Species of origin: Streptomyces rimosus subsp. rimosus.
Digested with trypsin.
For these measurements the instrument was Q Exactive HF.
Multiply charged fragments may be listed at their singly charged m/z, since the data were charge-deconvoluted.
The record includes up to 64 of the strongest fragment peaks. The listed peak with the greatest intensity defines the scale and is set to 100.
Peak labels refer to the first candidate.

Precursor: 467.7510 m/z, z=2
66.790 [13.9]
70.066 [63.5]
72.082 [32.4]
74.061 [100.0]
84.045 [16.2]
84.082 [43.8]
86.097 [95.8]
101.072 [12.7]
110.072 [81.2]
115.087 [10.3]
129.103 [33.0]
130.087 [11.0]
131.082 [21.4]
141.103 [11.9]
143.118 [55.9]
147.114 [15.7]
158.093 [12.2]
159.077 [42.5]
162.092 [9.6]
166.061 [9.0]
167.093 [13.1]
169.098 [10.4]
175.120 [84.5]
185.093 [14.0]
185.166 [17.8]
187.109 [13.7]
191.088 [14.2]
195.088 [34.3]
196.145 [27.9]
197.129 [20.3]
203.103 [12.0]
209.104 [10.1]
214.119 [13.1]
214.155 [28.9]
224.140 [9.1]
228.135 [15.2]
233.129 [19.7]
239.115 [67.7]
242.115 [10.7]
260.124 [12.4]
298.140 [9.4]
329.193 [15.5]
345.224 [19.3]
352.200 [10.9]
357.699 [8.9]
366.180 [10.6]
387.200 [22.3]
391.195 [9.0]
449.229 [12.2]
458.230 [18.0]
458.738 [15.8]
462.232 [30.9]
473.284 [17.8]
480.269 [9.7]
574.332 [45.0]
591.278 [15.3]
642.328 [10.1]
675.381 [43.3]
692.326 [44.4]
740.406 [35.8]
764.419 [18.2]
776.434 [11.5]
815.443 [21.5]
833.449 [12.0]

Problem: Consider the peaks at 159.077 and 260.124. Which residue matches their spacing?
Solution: The gap equals 101.047 and corresponds to threonine (T), which has a residue mass of 101.048.

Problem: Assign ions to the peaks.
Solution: a1 (74.061), imm(Q-NH3) (84.045), imm(L/I) (86.097), imm(Q) (101.072), a2 (131.082), y1-NH3 (158.093), b2 (159.077), y1 (175.120), b3-H2O (242.115), b3 (260.124), y6-H2O²⁺ (329.193), y3 (345.224), y4 (473.284), y5 (574.332), y6 (675.381), y7 (776.434), y8-H2O (815.443), y8 (833.449)

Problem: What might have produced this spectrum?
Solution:
1. TGTTTQGLR - 0.99